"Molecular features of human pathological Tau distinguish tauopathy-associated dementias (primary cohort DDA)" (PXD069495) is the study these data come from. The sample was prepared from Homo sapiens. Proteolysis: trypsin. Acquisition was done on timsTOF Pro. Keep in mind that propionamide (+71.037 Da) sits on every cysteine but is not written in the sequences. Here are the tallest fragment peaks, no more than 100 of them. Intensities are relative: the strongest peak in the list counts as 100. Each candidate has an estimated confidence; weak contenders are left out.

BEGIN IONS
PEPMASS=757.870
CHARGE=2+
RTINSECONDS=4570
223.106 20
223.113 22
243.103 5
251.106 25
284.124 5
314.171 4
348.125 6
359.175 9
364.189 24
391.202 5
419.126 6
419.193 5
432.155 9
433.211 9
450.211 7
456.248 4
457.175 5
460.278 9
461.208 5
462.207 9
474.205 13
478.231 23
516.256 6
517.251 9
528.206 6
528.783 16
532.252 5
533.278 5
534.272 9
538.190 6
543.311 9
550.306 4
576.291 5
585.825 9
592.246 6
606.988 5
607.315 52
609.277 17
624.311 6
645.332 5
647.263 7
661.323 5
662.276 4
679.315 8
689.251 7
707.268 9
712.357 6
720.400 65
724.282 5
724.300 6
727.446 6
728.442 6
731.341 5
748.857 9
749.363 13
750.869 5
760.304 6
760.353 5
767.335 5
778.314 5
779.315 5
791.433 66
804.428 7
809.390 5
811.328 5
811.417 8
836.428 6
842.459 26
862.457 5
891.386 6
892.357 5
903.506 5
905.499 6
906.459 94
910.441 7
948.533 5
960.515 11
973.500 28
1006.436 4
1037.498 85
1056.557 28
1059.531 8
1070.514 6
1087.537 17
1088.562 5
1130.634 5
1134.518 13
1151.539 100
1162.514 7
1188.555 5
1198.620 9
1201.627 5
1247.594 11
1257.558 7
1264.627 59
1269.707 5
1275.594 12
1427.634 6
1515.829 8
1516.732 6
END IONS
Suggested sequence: SYLNMDAIM(ox)EAIK
Reliability: 99%
Alternative assignments: n/a
Formula: C65H107N15O22S2
Calculated monoisotopic mass: 1513.7157 Da
Bond coverage: 8 of 12
Taxon: Homo sapiens
Ions assigned: 223.106 a(2) | 251.106 b(2) | 314.171 int. EAI | 348.125 int. M(ox)EA | 359.175 int. LNM | 364.189 b(3) | 391.202 int. YLN | 432.155 int. NMDA | 460.278 y(4) | 461.208 b(4)-NH3 | 474.205 int. LNMD | 478.231 b(4) | 592.246 b(5)-NH3 | 607.315 y(5) | 609.277 b(5) | 624.311 y(11)-NH3 2+ | 707.268 b(6)-NH3 | 720.400 y(6) | 724.300 b(6) | 748.857 prec-H2O 2+ | 749.363 prec-NH3 2+ | 778.314 b(7)-NH3 | 791.433 y(7) | 842.459 y(8)-CH4SO | 891.386 b(8)-NH3 | 906.459 y(8) | 973.500 y(9)-CH4SO | 1037.498 y(9) | 1134.518 y(10)-NH3 | 1151.539 y(10) | 1247.594 y(11)-NH3 | 1264.627 y(11)